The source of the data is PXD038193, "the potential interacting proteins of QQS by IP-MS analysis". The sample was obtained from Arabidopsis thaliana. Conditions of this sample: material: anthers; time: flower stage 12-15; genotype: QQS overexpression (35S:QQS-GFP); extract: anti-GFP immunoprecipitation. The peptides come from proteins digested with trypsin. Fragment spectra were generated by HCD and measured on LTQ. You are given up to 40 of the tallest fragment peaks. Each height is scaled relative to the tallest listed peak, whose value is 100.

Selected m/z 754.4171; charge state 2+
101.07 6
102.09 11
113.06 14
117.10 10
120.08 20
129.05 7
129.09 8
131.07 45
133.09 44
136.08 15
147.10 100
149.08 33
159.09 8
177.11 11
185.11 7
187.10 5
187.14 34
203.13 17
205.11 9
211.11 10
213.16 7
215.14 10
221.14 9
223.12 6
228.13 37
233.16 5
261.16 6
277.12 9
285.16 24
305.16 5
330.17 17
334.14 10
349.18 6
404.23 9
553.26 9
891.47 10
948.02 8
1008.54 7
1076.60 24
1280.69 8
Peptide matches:
  VQGFPTILVFGSDK - 0.90
Chemical formula: C71H110N16O20
Mass error: +7.6 ppm
Explained intensity: 22%
Bonds covered: 4 of 13
Measured neutral mass: 1506.820 Da
Assigned peaks:
- y5+, 553.26
- y10+, 1076.60
- y12+, 1280.69
- b2+, 228.13
- b3+, 285.16
- b2-NH3+, 211.11
- imm(Q), 101.07
- imm(F), 120.08